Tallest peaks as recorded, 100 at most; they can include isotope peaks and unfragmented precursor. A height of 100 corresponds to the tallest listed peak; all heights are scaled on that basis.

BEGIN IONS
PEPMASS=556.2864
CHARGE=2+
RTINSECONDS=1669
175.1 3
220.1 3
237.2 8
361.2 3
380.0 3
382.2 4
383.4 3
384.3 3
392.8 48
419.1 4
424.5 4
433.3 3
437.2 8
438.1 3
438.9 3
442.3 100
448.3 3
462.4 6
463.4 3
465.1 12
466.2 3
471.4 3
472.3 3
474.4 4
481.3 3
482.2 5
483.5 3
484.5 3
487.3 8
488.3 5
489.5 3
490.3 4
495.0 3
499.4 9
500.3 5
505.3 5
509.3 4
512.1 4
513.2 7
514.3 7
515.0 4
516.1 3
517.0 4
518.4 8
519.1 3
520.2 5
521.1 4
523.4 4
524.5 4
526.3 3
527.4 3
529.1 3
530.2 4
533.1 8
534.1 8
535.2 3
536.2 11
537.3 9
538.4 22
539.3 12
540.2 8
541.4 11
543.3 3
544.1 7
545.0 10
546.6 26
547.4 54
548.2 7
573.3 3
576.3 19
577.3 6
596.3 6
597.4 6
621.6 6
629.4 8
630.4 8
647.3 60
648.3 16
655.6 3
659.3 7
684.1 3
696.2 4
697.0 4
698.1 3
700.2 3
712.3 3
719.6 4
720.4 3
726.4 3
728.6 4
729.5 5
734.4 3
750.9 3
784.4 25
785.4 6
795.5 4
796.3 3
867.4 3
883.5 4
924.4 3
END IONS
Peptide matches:
#1 LDVHANTWR (very strong, 99%)
PTMs: none
Monoisotopic mass: 1110.5570 Da
Mass error: +1.1 ppm
Matched intensity: 47%
Bonds covered: 6 of 8
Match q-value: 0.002
From protein: Protein translocase subunit SecA 2 (secA2, P9WGP3)
Location: 636-644
Measured neutral mass: 1110.558 Da
Order not fixed by the main ion series: L1-D2, N6-T7
Annotation: 175.1 [y1] | 361.2 [y2] | 392.8 [y6++] | 442.3 [y7++] | 465.1 [b4] | 466.2 [b4 13C] | 518.4 [b5-H2O] | 536.2 [b5] | 547.4 [precursor-H2O++] | 576.3 [y4] | 577.3 [y4 13C] | 629.4 [y5-H2O] | 647.3 [y5] | 648.3 [y5 13C] | 784.4 [y6] | 785.4 [y6 13C] | 883.5 [y7]

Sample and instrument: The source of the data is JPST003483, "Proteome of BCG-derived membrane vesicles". Derived from Mycobacterium tuberculosis variant bovis BCG. Conditions of this sample: strain: BCG; material: membrane vesicles; extract: SDS-PAGE in-gel tryptic digest. The peptides result from digestion with trypsin. Instrument: LTQ Orbitrap Velos Pro. MS2 resolution: low (0.5 m/z tolerance).